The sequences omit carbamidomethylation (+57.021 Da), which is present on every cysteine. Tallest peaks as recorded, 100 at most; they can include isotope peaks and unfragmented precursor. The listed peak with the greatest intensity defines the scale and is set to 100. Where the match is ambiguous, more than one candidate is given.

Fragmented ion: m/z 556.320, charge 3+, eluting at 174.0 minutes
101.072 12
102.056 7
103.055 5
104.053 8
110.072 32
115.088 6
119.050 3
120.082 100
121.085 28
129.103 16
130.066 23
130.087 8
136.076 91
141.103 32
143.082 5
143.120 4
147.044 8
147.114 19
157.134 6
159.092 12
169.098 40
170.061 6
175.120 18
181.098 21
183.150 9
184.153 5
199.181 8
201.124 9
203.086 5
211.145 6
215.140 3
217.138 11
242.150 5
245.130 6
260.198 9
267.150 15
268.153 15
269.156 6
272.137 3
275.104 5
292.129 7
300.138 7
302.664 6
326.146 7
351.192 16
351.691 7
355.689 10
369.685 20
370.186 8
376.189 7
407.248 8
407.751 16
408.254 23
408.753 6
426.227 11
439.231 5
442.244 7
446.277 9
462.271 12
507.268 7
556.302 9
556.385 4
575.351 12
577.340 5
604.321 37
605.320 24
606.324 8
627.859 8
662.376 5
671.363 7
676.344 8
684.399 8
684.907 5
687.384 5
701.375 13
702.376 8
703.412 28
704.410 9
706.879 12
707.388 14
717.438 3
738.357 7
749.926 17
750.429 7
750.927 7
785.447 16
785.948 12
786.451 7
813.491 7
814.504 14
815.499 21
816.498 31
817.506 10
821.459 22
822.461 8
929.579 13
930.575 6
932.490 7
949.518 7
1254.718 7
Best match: PAMITSHLIQLSLSR
Match confidence: very strong, 99%
Molecular formula: C73H127N21O21S
Cleavages seen: 11 of 14
Protein: Ribonuclease P protein subunit p38 (RPP38, P78345)
Neutral mass: 1665.938 Da
Order taken from the database: S6-H7, S12-S14
Identified fragments: y1 175.12, y4 462.27, y5 575.35, y6 703.41, y7 816.50, y8 929.58, y10^2+ 577.34, y11 1254.72, y11^2+ 627.86, y12^2+ 684.40, y13^2+ 749.93, y14^2+ 785.45, b2 169.10, b3 300.14, b7 738.36, b7^2+ 369.69, b8^2+ 426.23, a2 141.10, internal TSH 326.15, internal ITSH 439.23, immonium Q 101.07, immonium M 104.05, immonium H 110.07, b7^2+ iso1 370.19, y6 iso1 704.41, y13^2+ iso1 750.43, y13^2+ iso2 750.93, y14^2+ iso1 785.95, y14^2+ iso2 786.45, y7 iso1 817.51, y8 iso1 930.58

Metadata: Sample source (organism): Homo sapiens. Sample conditions: material: cell line; clinical group: cervical cancer; strain: ME180C13. Digestion was done with trypsin. The experiment used HCD for fragmentation.